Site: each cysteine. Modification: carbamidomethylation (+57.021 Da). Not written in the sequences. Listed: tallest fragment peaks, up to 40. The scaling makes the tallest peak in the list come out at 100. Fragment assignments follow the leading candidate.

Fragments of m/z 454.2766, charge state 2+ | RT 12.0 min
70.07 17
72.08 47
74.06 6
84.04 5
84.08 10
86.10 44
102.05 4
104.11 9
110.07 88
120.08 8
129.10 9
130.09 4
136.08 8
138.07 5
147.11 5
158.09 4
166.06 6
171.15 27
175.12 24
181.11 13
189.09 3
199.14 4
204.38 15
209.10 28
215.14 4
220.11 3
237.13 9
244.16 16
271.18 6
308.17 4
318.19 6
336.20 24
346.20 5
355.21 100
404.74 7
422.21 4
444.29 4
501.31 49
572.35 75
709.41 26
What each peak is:
- 72.08: imm. V
- 86.10: imm. L/I
- 110.07: imm. H
- 158.09: y1-NH3
- 171.15: a2
- 175.12: y1
- 181.11: internal HA-CO
- 199.14: b2
- 209.10: internal HA
- 237.13: internal VH
- 271.18: y2-NH3
- 308.17: internal VHA
- 318.19: b3-H2O
- 336.20: b3
- 355.21: y7(2+)
- 404.74: y8(2+)
- 444.29: y4
- 501.31: y5
- 572.35: y6
- 709.41: y7
Rank 1: VVHAGGVIR
Assignment confidence: 0.99
Modifications: none
Molecular formula: C40H70N14O10
Theoretical neutral mass: 906.5399 Da
Error: -1.4 ppm
Share of listed intensity explained: 80%
Bond coverage: 6 of 8
Source protein: Titin (Ttn, A2ASS6)
Organism: Mus musculus
Specificity: one end was not made by the enzyme
Order not shown by the fragments: G6-I8

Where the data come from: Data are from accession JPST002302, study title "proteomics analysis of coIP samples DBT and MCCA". Sample organism: Mus musculus. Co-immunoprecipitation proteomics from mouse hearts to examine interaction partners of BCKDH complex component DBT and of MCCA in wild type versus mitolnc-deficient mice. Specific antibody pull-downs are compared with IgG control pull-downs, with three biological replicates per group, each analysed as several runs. Conditions of this sample: genotype: wild type; treatment: anti-MCCA antibody pull-down. The peptides result from digestion with trypsin. Fragmentation was carried out by HCD, with Q Exactive as the instrument.